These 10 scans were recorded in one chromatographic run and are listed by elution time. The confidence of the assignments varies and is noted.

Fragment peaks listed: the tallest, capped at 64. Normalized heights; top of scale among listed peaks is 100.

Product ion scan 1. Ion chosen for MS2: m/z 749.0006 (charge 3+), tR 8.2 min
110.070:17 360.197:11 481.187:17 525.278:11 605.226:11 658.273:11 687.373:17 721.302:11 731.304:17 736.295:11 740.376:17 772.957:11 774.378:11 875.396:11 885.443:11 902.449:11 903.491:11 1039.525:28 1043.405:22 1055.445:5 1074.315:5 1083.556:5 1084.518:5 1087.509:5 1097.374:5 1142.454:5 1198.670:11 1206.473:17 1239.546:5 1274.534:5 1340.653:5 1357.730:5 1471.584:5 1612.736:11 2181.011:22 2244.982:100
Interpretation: M(+15.99)NFSHGSHEYHQSVIDNAR, 0.90
Elemental formula: C94H137N31O32S
Mass error: +1.5 ppm
Residues the ladder does not order: M1-S4, G6-E9, H11-Q12, V14-D16, N17-R19
Assignments:
mz,ion
110.070,immonium H
360.197,y3
687.373,y6
736.295,b12++
875.396,y15++
885.443,y8-NH3
1039.525,y9
1043.405,b9
1142.454,b10-CH4SO
1206.473,b10
1471.584,b12
1612.736,y14
2244.982,precursor

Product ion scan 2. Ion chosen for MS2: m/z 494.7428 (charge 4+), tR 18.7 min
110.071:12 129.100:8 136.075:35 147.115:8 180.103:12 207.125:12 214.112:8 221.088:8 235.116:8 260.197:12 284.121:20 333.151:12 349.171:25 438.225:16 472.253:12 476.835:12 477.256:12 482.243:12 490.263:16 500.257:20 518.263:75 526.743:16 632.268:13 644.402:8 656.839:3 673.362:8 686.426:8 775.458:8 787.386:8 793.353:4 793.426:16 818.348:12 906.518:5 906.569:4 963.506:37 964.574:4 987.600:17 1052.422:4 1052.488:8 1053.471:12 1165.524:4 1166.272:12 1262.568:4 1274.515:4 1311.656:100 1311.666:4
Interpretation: YGPSLM(+15.99)PGGHPDAWPHIK, 0.90
Elemental formula: C91H130N24O24S
Mass error: +0.5 ppm
Residues the ladder does not order: Y1-G2, P3-L5, P7-H10, P11-H16
Assignments:
mz,ion
110.071,immonium H
136.075,immonium Y
147.115,y1
221.088,b2
260.197,y2
490.263,a5
500.257,b5-H2O
518.263,b5
963.506,y8
1311.656,y12

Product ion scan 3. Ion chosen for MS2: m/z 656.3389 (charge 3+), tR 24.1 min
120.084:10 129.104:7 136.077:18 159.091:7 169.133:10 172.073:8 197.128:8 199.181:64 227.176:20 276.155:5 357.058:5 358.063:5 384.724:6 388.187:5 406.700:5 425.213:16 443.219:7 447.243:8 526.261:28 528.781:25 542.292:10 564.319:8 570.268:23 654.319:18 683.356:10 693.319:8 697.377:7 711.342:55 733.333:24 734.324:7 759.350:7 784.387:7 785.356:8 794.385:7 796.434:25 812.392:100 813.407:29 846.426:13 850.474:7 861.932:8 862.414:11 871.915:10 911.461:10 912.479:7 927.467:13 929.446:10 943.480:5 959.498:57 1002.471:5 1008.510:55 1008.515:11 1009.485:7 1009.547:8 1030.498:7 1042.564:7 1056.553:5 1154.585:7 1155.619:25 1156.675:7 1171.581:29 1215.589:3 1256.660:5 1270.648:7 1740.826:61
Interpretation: LLGFEHVYPVTGQTYSR, 0.99
Elemental formula: C91H135N23O26
Mass error: +0.0 ppm
Residues the ladder does not order: G3-H6, Y15-R17
Assignments:
mz,ion
136.077,immonium Y
169.133,int. PV-CO
197.128,int. PV
199.181,a2
227.176,b2
406.700,y7++
425.213,y3
526.261,y4
528.781,b9++
542.292,b5-H2O
654.319,y5
697.377,b6
711.342,y6
794.385,y7-H2O
796.434,b7
812.392,y7
862.414,y15-NH3++
911.461,y8
927.467,y16++
959.498,b8
1008.510,y9
1056.553,b9
1155.619,b10
1171.581,y10
1256.660,b11
1270.648,y11
1740.826,y15

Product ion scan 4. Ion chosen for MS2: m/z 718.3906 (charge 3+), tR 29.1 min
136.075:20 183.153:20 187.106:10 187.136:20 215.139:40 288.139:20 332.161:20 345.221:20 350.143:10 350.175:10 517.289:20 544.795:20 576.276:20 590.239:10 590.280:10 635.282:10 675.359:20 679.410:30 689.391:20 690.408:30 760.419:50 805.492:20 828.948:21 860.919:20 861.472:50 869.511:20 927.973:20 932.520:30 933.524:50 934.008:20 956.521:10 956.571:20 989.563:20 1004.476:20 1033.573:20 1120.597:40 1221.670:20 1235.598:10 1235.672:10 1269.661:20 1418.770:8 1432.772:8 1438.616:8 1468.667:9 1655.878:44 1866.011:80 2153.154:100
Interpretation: MGVPIHAVLAMTATATDKIGR, 0.45; or MGVPIHAVIAMTATATDKIGR, 0.45
I/L variants: identical fragment masses.
Assignments (best match):
mz,ion
288.139,b3
345.221,y3
517.289,y10++
689.391,y6
760.419,y7
861.472,y8
932.520,y9
933.524,y18++
989.563,b10
1033.573,y10
1120.597,b11
1221.670,b12
1655.878,y16
1866.011,y18
2153.154,precursor

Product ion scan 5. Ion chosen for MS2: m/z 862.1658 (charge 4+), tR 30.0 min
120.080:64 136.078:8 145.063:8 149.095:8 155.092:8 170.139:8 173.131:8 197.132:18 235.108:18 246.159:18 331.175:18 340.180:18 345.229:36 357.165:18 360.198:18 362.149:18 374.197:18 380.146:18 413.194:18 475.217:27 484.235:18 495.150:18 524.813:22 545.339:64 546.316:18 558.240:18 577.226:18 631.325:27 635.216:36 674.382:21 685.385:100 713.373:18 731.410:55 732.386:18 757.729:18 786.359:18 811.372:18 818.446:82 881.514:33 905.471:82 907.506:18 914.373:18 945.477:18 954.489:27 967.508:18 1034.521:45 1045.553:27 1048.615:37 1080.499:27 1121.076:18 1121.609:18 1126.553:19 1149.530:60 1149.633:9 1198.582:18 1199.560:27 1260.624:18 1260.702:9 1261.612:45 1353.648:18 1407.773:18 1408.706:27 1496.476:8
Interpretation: KSDLQIPVYDTFSGQNLQDFDESSGETVVAR, 0.90
Elemental formula: C149H229N39O55
Mass error: +0.6 ppm
Residues the ladder does not order: K1-I6, P7-V8, Y9-T11, F12-F20, T27-V28, A30-R31
Assignments:
mz,ion
120.080,immonium F
136.078,immonium Y
145.063,int. SG
235.108,int. FS
246.159,y2
345.229,y3
380.146,int. YDT
475.217,int. PVYD
545.339,y5
674.382,y6
685.385,b6
731.410,y7
818.446,y8
881.514,b8
905.471,y9
945.477,b17-NH3++
1034.521,y10
1149.530,y11
1260.624,b11

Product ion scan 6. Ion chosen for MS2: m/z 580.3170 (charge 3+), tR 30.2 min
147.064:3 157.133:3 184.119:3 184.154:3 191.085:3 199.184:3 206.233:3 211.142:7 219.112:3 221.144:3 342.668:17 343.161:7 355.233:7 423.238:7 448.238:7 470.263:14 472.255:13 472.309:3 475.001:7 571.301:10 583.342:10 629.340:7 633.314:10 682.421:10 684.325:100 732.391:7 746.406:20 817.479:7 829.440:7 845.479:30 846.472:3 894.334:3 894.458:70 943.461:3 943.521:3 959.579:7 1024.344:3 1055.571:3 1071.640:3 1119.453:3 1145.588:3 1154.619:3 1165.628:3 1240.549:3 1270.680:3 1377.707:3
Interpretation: LDQLIYVPLPDEPAR, 0.90
Elemental formula: C80H127N19O24
Mass error: -0.6 ppm
Residues the ladder does not order: L1-L4, P8-L9, P10-D11, E12-R15
Assignments:
mz,ion
211.142,int. PL
342.668,y6++
355.233,int. QLI
470.263,b4
472.255,y4
583.342,b5
684.325,y6
746.406,b6
817.479,a7
845.479,b7
894.458,y8

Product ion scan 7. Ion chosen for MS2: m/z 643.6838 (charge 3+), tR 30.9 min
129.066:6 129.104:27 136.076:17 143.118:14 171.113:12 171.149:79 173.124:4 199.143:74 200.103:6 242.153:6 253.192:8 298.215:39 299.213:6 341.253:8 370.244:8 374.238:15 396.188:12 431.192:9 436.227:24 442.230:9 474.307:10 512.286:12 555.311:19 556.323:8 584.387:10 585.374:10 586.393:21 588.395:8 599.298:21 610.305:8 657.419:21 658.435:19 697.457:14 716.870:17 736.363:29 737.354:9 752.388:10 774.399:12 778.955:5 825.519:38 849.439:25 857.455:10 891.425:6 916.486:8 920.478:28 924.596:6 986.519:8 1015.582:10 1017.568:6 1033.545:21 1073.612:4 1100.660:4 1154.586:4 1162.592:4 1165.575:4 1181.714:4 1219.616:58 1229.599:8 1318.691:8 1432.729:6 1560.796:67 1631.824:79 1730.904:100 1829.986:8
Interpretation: VVVAGANVGELALHYFNR, 0.99
Elemental formula: C88H137N25O24
Mass error: +1.4 ppm
Residues the ladder does not order: F16-R18
Assignments:
mz,ion
129.066,int. AG
136.076,immonium Y
143.118,int. VA-CO
171.113,int. VA
171.149,a2
199.143,b2
200.103,int. AGA
298.215,b3
436.227,y3
599.298,y4
610.305,y10++
716.870,y12++
736.363,y5
752.388,y13++
849.439,y6
857.455,y16-NH3++
920.478,y7
1033.545,y8
1162.592,y9
1219.616,y10
1318.691,y11
1432.729,y12
1560.796,y14
1631.824,y15
1730.904,y16
1829.986,y17

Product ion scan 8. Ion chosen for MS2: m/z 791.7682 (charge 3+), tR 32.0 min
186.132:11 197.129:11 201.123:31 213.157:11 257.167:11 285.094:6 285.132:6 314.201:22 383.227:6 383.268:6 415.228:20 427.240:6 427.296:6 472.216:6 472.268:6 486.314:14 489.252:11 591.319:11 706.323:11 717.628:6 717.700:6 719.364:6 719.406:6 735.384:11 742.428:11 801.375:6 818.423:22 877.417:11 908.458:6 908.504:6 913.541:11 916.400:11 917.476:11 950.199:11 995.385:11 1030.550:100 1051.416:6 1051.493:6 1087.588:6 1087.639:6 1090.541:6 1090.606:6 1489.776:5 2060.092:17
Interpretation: SLIPFAVVGSDKEIVINGEMVR, 0.60
Assignments:
mz,ion
201.123,b2
818.423,y7
1030.550,y19++
1489.776,y13
2060.092,y19

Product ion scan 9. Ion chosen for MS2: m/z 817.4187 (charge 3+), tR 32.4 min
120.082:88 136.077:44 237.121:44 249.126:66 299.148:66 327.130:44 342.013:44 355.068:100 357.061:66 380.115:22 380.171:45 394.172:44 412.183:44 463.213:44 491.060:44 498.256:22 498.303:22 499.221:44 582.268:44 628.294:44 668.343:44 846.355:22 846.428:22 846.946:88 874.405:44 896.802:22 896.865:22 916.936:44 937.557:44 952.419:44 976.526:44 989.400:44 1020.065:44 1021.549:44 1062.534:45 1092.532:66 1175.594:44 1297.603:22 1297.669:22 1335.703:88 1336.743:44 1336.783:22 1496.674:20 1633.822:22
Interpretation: FTYSFLDIQPTAEGHC(+57.02)LIIPK, 0.90
Elemental formula: C114H172N26O32S
Mass error: -0.4 ppm
Residues the ladder does not order: F1-T2, F5-L6, I8-Q9, P10-K21
Assignments:
mz,ion
120.082,immonium F
136.077,immonium Y
249.126,b2
394.172,b3-H2O
412.183,b3
499.221,b4
846.428,y15++
874.405,b7
976.526,y17++
1335.703,y12
1496.674,b13-NH3

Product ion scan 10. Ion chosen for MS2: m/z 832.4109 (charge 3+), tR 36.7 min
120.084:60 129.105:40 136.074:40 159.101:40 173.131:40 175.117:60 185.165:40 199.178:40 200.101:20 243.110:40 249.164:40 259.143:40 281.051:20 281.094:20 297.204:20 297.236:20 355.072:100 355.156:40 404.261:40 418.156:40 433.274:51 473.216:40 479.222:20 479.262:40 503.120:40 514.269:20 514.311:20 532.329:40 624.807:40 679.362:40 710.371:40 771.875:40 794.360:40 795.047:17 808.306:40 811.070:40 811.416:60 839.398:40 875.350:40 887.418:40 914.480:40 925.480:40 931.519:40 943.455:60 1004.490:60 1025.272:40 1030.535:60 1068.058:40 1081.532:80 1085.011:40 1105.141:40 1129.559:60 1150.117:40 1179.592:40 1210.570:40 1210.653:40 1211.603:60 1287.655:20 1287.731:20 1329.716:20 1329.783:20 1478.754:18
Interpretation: ILDHMIETGAEYLM(+15.99)ELTDKTR, 0.90
Elemental formula: C107H175N27O37S2
Mass error: +1.0 ppm
Residues the ladder does not order: I1-H4, I6-T8, G9-A10, Y12-D18, K19-T20
Assignments:
mz,ion
136.074,immonium Y
175.117,y1
199.178,a2
259.143,y2-NH3
404.261,y3
479.262,b4
771.875,y13++
811.070,precursor-CH4SO+++
943.455,y16++
1081.532,b10
1210.570,b11
1478.754,y13-CH4SO

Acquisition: Sample details: organism: Schwanniomyces etchellsii; strain: CECT 11406; material: yeast cells. Cleavage enzyme: trypsin. The mass spectrometer used for acquisition was TripleTOF 6600+.